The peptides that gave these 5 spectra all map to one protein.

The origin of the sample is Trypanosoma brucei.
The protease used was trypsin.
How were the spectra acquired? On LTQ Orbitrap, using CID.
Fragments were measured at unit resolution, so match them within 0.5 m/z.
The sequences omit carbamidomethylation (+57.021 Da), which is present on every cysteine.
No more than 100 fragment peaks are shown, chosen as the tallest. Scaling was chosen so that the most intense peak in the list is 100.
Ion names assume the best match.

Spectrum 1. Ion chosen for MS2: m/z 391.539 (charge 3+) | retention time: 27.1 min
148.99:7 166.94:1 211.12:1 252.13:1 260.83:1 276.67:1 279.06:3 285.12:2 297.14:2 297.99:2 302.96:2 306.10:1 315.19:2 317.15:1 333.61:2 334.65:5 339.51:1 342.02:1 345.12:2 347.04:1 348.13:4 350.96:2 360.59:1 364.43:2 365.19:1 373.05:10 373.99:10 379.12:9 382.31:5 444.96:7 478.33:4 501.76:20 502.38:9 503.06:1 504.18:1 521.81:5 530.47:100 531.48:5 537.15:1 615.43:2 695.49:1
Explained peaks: y3 +FGR 379.12; y4 +V 478.33; y8²⁺ 501.76; y9²⁺ +G 530.47; b3 +IGN 285.12; b6²⁺ +CLH 348.13
Interpretation: IGNCLHVFGR [99%]

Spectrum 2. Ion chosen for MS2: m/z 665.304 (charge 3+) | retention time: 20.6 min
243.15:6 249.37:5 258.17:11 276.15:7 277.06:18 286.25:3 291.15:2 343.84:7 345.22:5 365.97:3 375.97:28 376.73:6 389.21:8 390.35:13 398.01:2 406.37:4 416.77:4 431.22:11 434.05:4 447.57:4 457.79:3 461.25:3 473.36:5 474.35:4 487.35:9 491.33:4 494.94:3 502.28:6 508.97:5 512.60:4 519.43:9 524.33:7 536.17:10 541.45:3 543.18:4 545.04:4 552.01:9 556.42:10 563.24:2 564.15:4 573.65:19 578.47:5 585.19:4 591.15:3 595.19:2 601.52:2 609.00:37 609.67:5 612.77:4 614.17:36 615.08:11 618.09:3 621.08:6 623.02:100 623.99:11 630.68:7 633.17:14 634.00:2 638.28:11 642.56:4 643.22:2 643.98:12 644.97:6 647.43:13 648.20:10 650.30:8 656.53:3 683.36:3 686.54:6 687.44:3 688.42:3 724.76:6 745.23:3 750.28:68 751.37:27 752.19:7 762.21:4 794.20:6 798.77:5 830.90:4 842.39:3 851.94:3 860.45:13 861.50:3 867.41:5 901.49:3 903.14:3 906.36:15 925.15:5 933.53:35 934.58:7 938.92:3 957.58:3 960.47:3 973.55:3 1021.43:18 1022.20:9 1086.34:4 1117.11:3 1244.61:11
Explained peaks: y6 750.28; y6²⁺ 375.97; y8 +GV 906.36; y9 +D 1021.43; y15²⁺ 851.94; y16²⁺ +Y 933.53; b7 860.45; b8 +I 973.55; b8²⁺ 487.35; b10²⁺ +DG 573.65; b11 +V 1244.61; b11²⁺ 623.02; b3-H2O 389.21; b7-H2O 842.39; b11-H2O²⁺ or b11-NH3²⁺ 614.17; y6 isotope 751.37; b7 isotope 861.50
Interpretation: KYDTNTHIDGVPEDM[Oxidation]SR [99%]

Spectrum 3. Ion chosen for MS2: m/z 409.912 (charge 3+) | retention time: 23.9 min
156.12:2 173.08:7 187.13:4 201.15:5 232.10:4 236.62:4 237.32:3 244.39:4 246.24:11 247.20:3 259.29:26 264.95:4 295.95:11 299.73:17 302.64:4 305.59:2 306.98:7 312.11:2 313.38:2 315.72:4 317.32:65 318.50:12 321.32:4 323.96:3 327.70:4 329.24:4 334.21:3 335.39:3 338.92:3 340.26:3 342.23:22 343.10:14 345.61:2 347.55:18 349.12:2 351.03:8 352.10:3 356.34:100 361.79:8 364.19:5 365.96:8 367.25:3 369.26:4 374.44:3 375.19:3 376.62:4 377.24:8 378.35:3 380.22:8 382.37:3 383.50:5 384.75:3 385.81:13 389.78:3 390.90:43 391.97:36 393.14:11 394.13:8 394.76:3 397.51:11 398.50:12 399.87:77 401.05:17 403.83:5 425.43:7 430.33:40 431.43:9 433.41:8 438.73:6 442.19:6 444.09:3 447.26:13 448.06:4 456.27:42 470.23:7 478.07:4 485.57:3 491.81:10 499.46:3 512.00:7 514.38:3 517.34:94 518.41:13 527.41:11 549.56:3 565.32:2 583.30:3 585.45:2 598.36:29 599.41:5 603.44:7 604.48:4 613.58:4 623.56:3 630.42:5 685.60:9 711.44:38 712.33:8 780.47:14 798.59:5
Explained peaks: y2 +AR 246.24; y3 +A 317.32; y4 +L 430.33; y5 +S 517.34; y5²⁺ 259.29; y6 +I 630.42; b4 470.23; b5 +Q 598.36; b5²⁺ 299.73; b6 +I 711.44; b6²⁺ 356.34; b7²⁺ +S 399.87; b8²⁺ +L 456.27; b9²⁺ +A 491.81; b10²⁺ +A 527.41; b7-H2O 780.47; b7-H2O²⁺ 390.90; b8-H2O²⁺ 447.26; y4 isotope 431.43; y5 isotope 518.41; b5 isotope 599.41; b6 isotope 712.33
Interpretation: LRAEQISLAAR [99%]

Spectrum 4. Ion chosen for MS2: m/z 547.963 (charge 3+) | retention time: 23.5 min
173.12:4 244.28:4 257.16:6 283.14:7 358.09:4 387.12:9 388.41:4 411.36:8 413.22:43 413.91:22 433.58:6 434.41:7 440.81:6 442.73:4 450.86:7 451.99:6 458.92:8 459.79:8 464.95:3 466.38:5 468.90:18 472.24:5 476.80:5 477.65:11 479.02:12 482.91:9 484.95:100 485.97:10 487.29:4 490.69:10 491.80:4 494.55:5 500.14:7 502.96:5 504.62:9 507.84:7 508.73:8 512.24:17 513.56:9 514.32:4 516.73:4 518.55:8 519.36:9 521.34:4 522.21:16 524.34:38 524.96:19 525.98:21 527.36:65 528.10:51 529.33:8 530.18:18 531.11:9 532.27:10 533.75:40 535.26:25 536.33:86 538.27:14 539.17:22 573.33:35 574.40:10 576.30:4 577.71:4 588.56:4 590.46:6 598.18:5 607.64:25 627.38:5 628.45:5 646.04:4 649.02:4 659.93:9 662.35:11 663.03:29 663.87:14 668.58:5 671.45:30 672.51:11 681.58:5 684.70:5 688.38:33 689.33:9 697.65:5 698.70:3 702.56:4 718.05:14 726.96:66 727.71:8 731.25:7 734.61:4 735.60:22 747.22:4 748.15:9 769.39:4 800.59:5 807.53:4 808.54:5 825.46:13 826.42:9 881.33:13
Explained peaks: y3 +VLR 387.12; y5 +GE 573.33; y6 +D 688.38; y7 +H 825.46; y7²⁺ 413.22; y9²⁺ +LK 533.75; y10²⁺ +F 607.64; y11²⁺ +Q 671.45; y12²⁺ +Q 735.60; y13³⁺ +T 524.34; b2 +AT 173.12; b5 +QQF 576.30; b9²⁺ 535.26; b3-H2O 283.14; y8²⁺ or b8²⁺ 477.65; y5 isotope 574.40
Interpretation: ATQQFLKHDGEVLR [99%]

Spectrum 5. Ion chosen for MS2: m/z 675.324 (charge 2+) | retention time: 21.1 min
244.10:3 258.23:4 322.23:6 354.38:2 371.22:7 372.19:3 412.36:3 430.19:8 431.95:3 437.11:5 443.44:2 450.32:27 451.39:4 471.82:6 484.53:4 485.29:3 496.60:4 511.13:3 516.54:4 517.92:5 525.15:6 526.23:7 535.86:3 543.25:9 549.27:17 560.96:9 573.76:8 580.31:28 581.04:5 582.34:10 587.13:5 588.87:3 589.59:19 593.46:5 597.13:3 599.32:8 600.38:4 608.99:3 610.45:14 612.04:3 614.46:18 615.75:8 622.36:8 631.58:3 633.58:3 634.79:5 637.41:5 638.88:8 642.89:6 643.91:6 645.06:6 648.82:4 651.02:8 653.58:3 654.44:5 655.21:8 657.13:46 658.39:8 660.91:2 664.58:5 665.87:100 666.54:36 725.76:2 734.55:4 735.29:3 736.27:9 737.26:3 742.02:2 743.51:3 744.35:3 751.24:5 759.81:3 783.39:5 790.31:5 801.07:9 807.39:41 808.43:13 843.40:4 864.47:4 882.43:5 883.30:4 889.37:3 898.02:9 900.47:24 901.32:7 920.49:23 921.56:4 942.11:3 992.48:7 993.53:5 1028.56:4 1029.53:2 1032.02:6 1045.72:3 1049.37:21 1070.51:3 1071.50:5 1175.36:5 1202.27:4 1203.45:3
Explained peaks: y2 +M[Oxidation]R 322.23; y3 +Q 450.32; y4 +V 549.27; y6 +EE 807.39; y7 +L 920.49; y8 +E 1049.37; y9²⁺ +Q 589.59; b4 430.19; b5 +L 543.25; b8 +EEV 900.47; b9 +Q 1028.56; y6-NH3 790.31; y9-H2O²⁺ 580.31; b5-NH3 526.23; b7-H2O 783.39; b8-H2O 882.43; precursor-H2O²⁺ 665.87; y3 isotope 451.39; y6 isotope 808.43; b8 isotope 901.32; y7 isotope 921.56; b9 isotope 1029.53
Interpretation: TAQELEEVQM[Oxidation]R [99%]

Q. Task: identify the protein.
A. DM10 domain-containing protein (Tb11.47.0006, Q387A9).

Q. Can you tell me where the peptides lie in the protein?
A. KYDTNTHIDGVPEDMSR (41-57), ATQQFLKHDGEVLR (242-255), IGNCLHVFGR (342-351), TAQELEEVQMR (397-407), LRAEQISLAAR (644-654).

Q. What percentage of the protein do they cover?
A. 63 of 752 residues (8%).